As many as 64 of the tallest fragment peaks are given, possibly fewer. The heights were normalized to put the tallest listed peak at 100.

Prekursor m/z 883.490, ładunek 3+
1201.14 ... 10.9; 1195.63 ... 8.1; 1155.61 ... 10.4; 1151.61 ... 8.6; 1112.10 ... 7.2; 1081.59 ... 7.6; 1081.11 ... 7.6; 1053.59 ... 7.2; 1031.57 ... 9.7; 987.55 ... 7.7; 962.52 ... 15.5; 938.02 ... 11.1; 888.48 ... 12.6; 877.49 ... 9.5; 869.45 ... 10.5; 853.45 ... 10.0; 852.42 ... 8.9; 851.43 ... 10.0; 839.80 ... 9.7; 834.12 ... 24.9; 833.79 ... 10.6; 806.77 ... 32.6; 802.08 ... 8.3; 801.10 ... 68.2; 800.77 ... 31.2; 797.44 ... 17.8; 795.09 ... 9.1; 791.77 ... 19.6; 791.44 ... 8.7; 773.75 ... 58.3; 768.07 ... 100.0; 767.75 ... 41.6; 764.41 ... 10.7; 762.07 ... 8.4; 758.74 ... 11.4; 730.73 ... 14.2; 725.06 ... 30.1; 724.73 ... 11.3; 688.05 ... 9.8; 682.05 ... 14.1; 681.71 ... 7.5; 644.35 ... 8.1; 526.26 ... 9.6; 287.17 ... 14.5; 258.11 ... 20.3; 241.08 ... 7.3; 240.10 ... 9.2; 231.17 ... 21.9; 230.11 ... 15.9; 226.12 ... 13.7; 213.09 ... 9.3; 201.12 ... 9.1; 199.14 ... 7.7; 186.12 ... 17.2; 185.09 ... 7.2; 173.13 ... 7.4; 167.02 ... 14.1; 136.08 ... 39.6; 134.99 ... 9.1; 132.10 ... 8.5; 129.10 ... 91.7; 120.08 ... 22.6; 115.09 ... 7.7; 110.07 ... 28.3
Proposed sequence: QETGKPLDETLKKALTGHLEEVVL
Chance of being right: 0.60
Runners-up: n/a
Measured neutral mass: 2647.448 Da
Fragment annotation: 110.07 immonium H, 132.10 y1, 230.11 a2, 231.17 y2, 240.10 b2-18, 241.08 b2-17, 258.11 b2, 526.26 b5-18, 851.43 b8-18, 877.49 b16(2+), 1151.61 b21-17(2+), 1201.14 b22-17(2+)

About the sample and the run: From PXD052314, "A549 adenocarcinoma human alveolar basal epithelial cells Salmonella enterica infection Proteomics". Organisms in this study: Escherichia coli and Homo sapiens. Recorded for this sample: strain: A549; material: cells. Undigested sample; no protease applied. Spectra from Orbitrap Exploris 480, fragmentation method HCD.